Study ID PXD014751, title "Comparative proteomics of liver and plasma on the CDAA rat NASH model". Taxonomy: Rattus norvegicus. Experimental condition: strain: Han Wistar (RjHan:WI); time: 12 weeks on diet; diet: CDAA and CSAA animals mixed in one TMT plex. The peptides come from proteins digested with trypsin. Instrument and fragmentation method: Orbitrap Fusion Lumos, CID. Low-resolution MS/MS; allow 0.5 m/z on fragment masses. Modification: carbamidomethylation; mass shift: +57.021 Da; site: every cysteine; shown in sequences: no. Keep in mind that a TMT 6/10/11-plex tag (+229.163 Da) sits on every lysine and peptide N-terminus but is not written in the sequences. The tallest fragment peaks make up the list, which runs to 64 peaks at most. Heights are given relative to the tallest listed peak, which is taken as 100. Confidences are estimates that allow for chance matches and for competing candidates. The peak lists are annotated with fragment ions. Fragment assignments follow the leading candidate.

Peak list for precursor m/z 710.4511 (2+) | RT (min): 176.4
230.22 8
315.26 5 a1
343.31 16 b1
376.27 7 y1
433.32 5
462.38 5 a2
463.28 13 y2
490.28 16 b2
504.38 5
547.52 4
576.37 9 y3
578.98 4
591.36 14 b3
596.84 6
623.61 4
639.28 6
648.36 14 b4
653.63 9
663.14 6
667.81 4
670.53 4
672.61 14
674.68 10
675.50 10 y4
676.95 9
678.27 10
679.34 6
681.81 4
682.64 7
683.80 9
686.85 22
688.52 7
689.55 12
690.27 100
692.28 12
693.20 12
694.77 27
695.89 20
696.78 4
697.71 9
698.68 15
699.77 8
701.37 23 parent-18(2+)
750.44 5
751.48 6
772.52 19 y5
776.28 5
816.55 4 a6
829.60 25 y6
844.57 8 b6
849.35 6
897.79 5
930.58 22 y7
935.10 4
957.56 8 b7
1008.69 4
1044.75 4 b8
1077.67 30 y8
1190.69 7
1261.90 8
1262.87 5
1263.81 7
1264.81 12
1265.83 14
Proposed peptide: LFTGPVLSK
ID confidence: very high, 99%
Modifications: only the fixed ones
Chemical formula: C62[13C]8H116N12[15N]2O16
Calculated monoisotopic mass: 1418.8903 Da
Explained intensity: 35%
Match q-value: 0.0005
Precursor neutral mass: 1418.888 Da
Specificity: one end was not made by the enzyme